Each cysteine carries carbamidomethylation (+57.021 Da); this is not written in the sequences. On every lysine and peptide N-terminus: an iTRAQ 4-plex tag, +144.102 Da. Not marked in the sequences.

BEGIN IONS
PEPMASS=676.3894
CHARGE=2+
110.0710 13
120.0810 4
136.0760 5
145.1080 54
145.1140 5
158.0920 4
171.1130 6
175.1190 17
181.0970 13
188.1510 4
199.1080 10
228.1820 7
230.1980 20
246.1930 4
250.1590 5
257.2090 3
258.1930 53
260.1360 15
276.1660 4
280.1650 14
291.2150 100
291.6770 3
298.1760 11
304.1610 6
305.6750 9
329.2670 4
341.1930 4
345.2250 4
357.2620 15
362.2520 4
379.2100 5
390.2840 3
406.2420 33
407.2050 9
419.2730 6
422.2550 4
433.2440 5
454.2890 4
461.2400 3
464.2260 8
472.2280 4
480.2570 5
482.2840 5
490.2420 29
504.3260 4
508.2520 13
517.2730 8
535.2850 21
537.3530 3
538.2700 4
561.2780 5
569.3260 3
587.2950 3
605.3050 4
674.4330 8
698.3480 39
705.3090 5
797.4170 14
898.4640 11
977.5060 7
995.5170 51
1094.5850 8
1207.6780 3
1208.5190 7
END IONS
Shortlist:
- IVPTVYEDK (secure, 99%)
Modified residues: only the fixed ones; Precursor error: +0.3 ppm; Bond coverage: 8 of 8; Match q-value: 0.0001; From protein: Endoplasmic reticulum-Golgi intermediate compartment protein 1 (Ergic1, Q9DC16); Residues whose order the peaks leave open: none
Annotation: y1 +K (291.2150), y2 +D (406.2420), y3 +E (535.2850), y4 +Y (698.3480), y5 +V (797.4170), y6 +T (898.4640), y7 +P (995.5170), y8 +V (1094.5850), b1 +I (258.1930), b2 +V (357.2620), y3-18 (517.2730), y7-18 (977.5060), b4-18 (537.3530), a1 (230.1980), a2 (329.2670), internal PT-28 (171.1130), internal PT-18 (181.0970), internal PT (199.1080), internal VPT-18 (280.1650), internal VPT (298.1760), internal PTVY (461.2400), internal PTVYED (705.3090), Y immonium (136.0760), tag ion (145.1080)

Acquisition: In terms of species, the sample is from Mus musculus. Sample details: material: sperm; itraq mix: Cmtm4 knockout and wild type. For digestion, trypsin was used. Measured on Q Exactive.